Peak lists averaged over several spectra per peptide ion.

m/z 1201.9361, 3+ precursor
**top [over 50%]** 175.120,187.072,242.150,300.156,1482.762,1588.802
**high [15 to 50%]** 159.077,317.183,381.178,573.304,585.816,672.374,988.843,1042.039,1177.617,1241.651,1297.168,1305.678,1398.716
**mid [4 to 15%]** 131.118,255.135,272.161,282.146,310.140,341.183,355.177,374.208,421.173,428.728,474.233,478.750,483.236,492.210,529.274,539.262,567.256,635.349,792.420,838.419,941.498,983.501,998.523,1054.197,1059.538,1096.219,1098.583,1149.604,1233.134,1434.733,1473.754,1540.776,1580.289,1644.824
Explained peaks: y1 +R (175.120), y4 +PSD (474.233), y8(2+) (478.750), y9(2+) +T (529.274), y10(2+) +L (585.816), y11(2+) +V (635.349), y13(2+) +WQ (792.420), y16(2+) +GLQ (941.498), y17(2+) +N (998.523), y18(2+) +S (1042.039), y19(2+) +L (1098.583), y21(2+) +GT (1177.617), y22(2+) +Q (1241.651), y23(2+) +Q (1305.678), y24(2+) +W (1398.716), y26(2+) +PA (1482.762), y28(2+) +PD (1588.802), b2 +DA (187.072), b3 +L (300.156), y7-17 (838.419), y22-17(2+) (1233.134), y23-17(2+) (1297.168), y26-18(2+) (1473.754), y28-17(2+) (1580.289), b3-18 (282.146), a2 (159.077), a3 (272.161), int. LQ (242.150), int. PDP (310.140), int. PAW (355.177), int. PDPA (381.178), int. PAWQ (483.236), int. PDPAW (567.256)
Sequence: DALQPDPAWQQGTLSNGLQWQVLTTPQRPSDR (0.99)
Modifications: none
Elemental formula: C157H243N47O51
Organism: Escherichia coli
Residues the ladder does not order: D1-A2, P5-D6, P7-A8, G12-T13, G17-Q19, W20-Q21, T25-R28, P29-D31

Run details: The specimen is from Escherichia coli. Fragmentation mode: HCD.